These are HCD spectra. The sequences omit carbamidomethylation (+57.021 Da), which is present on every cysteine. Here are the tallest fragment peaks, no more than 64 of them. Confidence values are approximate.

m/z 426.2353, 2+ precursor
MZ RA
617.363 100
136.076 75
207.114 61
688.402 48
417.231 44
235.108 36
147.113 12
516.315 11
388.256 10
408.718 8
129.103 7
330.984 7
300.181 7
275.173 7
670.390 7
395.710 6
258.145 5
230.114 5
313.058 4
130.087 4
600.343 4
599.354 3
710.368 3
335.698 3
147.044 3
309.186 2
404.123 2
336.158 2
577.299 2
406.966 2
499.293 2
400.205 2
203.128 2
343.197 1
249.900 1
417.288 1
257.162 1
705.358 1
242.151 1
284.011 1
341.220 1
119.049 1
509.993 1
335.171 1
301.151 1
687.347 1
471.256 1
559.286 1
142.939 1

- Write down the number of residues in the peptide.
  Peptide length = 7 residues.

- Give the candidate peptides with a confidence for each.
  YATQLQK (0.99)

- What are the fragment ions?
  129.103 -> y1-H2O; 130.087 -> y1-NH3; 136.076 -> imm(Y); 147.113 -> y1; 207.114 -> a2; 230.114 -> internal TQ; 235.108 -> b2; 242.151 -> internal QL; 257.162 -> y2-H2O; 258.145 -> y2-NH3; 275.173 -> y2; 300.181 -> y5-H2O(2+); 301.151 -> internal ATQ; 309.186 -> y5(2+); 335.698 -> y6-H2O(2+); 336.158 -> b3; 343.197 -> internal TQL; 388.256 -> y3; 417.231 -> parent-H2O(2+); 471.256 -> internal TQLQ; 499.293 -> y4-NH3; 516.315 -> y4; 559.286 -> b5-H2O; 577.299 -> b5; 599.354 -> y5-H2O; 617.363 -> y5; 670.390 -> y6-H2O; 687.347 -> b6-H2O; 688.402 -> y6; 705.358 -> b6

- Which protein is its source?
  Signal transducer and activator of transcription 5A (STAT5A, P42229), residues 90 to 96.

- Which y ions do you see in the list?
  y1, y2, y3, y4, y5 and y6.